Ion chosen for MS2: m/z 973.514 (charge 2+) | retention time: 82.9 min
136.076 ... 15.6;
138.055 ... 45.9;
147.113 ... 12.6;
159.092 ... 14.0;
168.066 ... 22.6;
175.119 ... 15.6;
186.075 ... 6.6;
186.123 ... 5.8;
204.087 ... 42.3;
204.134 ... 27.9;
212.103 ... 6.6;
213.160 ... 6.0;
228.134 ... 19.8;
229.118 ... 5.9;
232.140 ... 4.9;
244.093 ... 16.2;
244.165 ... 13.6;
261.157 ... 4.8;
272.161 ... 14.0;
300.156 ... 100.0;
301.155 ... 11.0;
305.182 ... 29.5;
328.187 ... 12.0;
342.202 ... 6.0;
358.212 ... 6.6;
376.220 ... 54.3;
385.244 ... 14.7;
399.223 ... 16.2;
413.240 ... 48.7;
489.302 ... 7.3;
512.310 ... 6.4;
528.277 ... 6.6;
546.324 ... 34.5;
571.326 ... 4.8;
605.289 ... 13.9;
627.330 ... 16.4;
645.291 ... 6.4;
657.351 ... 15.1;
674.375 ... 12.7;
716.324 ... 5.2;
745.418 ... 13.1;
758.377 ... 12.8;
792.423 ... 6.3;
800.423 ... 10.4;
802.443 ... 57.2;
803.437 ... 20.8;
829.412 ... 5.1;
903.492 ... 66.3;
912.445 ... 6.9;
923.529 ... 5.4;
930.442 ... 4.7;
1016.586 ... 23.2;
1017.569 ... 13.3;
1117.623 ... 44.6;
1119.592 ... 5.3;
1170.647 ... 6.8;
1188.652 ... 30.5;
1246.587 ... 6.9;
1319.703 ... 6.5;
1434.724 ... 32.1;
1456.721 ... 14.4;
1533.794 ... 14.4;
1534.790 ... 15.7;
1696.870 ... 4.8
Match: ADIIVDMATLTGAQGIATGK
Assignment confidence: secure
Mods: none; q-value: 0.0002; Protein: Cytosol aminopeptidase domain-containing protein (DPMN_170265, A0A9D4DXI0); Measured neutral mass: 1945.013 Da
Peak identities:
136.076 ... 15.6 (?);
138.055 ... 45.9 (?);
147.113 ... 12.6 (y(1));
159.092 ... 14.0 (?);
168.066 ... 22.6 (?);
175.119 ... 15.6 (?);
186.075 ... 6.6 (?);
186.123 ... 5.8 (y(2)-H2O);
204.087 ... 42.3 (?);
204.134 ... 27.9 (y(2));
212.103 ... 6.6 (?);
213.160 ... 6.0 (IV internal);
228.134 ... 19.8 (?);
229.118 ... 5.9 (DI internal);
232.140 ... 4.9 (?);
244.093 ... 16.2 (?);
244.165 ... 13.6 (?);
261.157 ... 4.8 (?);
272.161 ... 14.0 (a(3));
300.156 ... 100.0 (b(3));
301.155 ... 11.0 (?);
305.182 ... 29.5 (y(3));
328.187 ... 12.0 (IVD internal);
342.202 ... 6.0 (DII internal);
358.212 ... 6.6 (y(4)-H2O);
376.220 ... 54.3 (y(4));
385.244 ... 14.7 (a(4));
399.223 ... 16.2 (?);
413.240 ... 48.7 (b(4));
489.302 ... 7.3 (y(5));
512.310 ... 6.4 (b(5));
528.277 ... 6.6 (?);
546.324 ... 34.5 (y(6));
571.326 ... 4.8 (?);
605.289 ... 13.9 (?);
627.330 ... 16.4 (b(6));
645.291 ... 6.4 (?);
657.351 ... 15.1 (y(7)-NH3);
674.375 ... 12.7 (y(7));
716.324 ... 5.2 (?);
745.418 ... 13.1 (y(8));
758.377 ... 12.8 (b(7));
792.423 ... 6.3 (?);
800.423 ... 10.4 (?);
802.443 ... 57.2 (y(9));
803.437 ... 20.8 (?);
829.412 ... 5.1 (b(8));
903.492 ... 66.3 (y(10));
912.445 ... 6.9 (b(9)-H2O);
923.529 ... 5.4 (?);
930.442 ... 4.7 (?);
1016.586 ... 23.2 (y(11));
1017.569 ... 13.3 (?);
1117.623 ... 44.6 (y(12));
1119.592 ... 5.3 (?);
1170.647 ... 6.8 (y(13)-H2O);
1188.652 ... 30.5 (y(13));
1246.587 ... 6.9 (?);
1319.703 ... 6.5 (y(14));
1434.724 ... 32.1 (y(15));
1456.721 ... 14.4 (?);
1533.794 ... 14.4 (y(16));
1534.790 ... 15.7 (y(16)+i);
1696.870 ... 4.8 (?)

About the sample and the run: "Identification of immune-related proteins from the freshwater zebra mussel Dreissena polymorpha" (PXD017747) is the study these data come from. The analysed material came from Dreissena polymorpha. Enzyme used for proteolysis: trypsin. Mass spectrometer: Q Exactive HF.